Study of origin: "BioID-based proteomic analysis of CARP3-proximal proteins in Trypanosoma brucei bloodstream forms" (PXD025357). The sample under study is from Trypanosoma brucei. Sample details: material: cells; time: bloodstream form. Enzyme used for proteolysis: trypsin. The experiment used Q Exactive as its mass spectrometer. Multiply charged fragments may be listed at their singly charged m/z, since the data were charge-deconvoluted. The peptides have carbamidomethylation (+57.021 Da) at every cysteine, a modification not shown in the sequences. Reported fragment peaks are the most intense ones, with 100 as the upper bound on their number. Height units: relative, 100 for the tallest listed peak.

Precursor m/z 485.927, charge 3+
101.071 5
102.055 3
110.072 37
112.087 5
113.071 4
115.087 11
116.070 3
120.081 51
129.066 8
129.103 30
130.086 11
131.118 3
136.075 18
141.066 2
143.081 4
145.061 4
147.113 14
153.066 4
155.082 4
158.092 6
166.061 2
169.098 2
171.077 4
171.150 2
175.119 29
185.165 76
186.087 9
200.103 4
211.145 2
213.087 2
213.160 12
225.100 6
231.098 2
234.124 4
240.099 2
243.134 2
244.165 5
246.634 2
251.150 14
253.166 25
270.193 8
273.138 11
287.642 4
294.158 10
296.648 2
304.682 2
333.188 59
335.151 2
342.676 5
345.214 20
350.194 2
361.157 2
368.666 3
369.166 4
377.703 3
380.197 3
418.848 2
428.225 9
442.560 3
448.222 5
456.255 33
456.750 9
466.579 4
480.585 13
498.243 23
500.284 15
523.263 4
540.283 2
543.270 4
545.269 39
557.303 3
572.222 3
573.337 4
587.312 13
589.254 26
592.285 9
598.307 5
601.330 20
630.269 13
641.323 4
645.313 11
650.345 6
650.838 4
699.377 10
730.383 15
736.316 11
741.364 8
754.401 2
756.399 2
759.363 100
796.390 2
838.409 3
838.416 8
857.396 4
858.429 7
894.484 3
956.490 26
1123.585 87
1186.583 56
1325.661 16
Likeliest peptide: IRTETPGRPDTGR
Estimated confidence: firm, 99%
Runners-up: nothing close
Formula: C59H102N22O21 | Monoisotopic mass: 1454.7590 Da | Bond coverage: 7 of 12 | Protein: PAB1-binding protein 1 (PBP1, Q57UZ7) | Organism: Trypanosoma brucei | Measured neutral mass: 1454.759 Da
Matched peaks:
y1: 175.119
y3: 333.188
y5: 545.269
y5²⁺: 273.138
y8²⁺: 428.225
y9: 956.490
y10²⁺: 543.270
y11: 1186.583
b2: 270.193
b4: 500.284
b5: 601.330
b8²⁺: 456.255
b10: 1123.585
y1-NH3: 158.092
y6-NH3²⁺: 342.676
y7-NH3: 741.364
y8-NH3: 838.416
y12-NH3: 1325.661
b2-NH3: 253.166
b8-NH3: 894.484
a5: 573.337
int PGRPD: 523.263
imm. E: 102.055
imm. R-NH3: 112.087